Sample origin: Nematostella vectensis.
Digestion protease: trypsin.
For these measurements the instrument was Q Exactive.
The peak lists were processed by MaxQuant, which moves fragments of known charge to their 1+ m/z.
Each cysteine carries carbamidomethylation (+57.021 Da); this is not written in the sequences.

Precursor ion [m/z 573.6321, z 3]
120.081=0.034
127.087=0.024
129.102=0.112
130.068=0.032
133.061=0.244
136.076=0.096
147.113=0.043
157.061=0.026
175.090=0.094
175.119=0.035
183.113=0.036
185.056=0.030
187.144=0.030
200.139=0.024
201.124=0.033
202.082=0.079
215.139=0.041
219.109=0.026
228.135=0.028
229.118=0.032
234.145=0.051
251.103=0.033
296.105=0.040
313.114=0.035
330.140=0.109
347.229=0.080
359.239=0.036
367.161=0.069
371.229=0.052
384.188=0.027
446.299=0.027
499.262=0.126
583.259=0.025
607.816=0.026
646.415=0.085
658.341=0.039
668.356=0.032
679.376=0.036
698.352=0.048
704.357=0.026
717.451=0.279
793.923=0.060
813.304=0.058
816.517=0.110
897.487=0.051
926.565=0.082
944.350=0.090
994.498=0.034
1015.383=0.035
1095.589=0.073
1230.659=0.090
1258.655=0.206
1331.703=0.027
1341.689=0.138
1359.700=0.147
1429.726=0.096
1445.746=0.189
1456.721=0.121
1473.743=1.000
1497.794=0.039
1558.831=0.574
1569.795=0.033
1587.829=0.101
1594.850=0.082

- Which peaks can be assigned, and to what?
  y1 133.061 | b4 499.262 | b7 897.487 | b9 1095.589 | b10 1258.655 | b11 1359.700 | b12 1473.743 | b13++ 793.923 | y2-H2O 228.135 | y2-NH3 229.118 | b11-H2O 1341.689 | b12-NH3 1456.721 | b13-NH3 1569.795 | a10 1230.659 | a11 1331.703 | a12 1445.746 | immonium Y 136.076

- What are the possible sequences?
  {"RNLDIERPTYTNLN": "almost certain"}

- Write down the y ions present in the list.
  y1.

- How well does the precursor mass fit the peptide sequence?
  The error is -0.2 ppm, given a calculated m/z of 573.6322.